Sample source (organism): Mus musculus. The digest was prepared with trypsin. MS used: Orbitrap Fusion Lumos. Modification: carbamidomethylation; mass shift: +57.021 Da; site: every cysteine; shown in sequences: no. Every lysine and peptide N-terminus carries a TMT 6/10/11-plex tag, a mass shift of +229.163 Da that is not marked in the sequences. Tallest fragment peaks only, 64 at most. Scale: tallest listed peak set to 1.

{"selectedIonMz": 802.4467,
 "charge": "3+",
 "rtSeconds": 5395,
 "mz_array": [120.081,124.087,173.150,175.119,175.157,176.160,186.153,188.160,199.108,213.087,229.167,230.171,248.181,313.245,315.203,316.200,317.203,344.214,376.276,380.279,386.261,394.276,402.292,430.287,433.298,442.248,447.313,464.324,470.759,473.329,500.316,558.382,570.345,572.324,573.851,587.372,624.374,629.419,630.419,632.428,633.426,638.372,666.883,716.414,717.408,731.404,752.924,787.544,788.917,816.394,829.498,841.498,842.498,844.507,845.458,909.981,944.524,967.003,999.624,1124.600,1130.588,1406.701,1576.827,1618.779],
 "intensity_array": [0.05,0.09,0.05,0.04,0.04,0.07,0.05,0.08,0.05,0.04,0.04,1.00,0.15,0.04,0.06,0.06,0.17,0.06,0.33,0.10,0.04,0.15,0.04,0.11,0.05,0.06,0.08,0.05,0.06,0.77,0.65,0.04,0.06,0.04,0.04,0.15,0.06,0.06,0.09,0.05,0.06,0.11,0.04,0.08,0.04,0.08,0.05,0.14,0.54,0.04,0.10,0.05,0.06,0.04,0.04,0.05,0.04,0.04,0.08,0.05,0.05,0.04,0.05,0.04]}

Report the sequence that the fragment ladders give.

For precursor m/z 802.4467 and charge 3+: neutral mass 2404.318 Da.

y-ion ladder, read starting at the C-terminus, from H2O plus a proton (19.018):
y1 376.276: +357.258 = K(+229.16)
y2 473.329: +97.053 = P
y3 587.372: +114.043 = N
y4 716.414: +129.042 = E
y5 829.498: +113.084 = L/I
y6 944.524: +115.026 = D
y ion 1130.588: +186.064 = a gap (could be W, or A + D, or E + G, in either order)
y ion 1406.701: +276.113 = a gap (could be E + F, in either order)
y ion 1618.779: +212.078 = a gap (could be D + P, in either order)
From the last y ion up to MH+: 786.55 = residues not identified by this step

Series: b; read from: N-terminus; start: a proton (1.007):
b1 317.203: +316.196 = S with the terminal +229.16
b2 430.287: +113.084 = L/I
b3 787.544: +357.257 = K(+229.16)
b5 999.624: +212.080 = a gap (could be D + P, in either order)
b ion 1576.827: +577.203 = residues not identified by this step

The steps fix SLK[212.080][276.113][186.064]DLENPK, where a mass stands for residues that they leave open. Mass does not tell L from I, so L stands for either.

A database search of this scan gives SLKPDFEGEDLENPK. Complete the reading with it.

The gap of 212.080 is PD, calculated 212.080.
The gap of 276.113 is FE, calculated 276.111.
The gap of 186.064 is GE, calculated 186.064.
Whole peptide: calculated 2404.309 Da, measured 2404.318.

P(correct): 99%
Peak assignments:
* 120.08 = F immonium
* 213.09 = internal-PD
* 230.17 = whole tag
* 317.20 = b1
* 376.28 = y1
* 394.28 = b3^2
* 402.29 = a2
* 430.29 = b2
* 473.33 = y2
* 500.32 = b5^2
* 570.35 = y3-NH3
* 573.85 = b6^2
* 587.37 = y3
* 638.37 = b7^2
* 666.88 = b8^2
* 716.41 = y4
* 731.40 = b9^2
* 787.54 = b3
* 788.92 = b10^2
* 829.50 = y5
* 845.46 = b11^2
* 909.98 = b12^2
* 944.52 = y6
* 967.00 = b13^2
* 999.62 = b5
* 1130.59 = y8
* 1406.70 = y10
* 1576.83 = b10
* 1618.78 = y12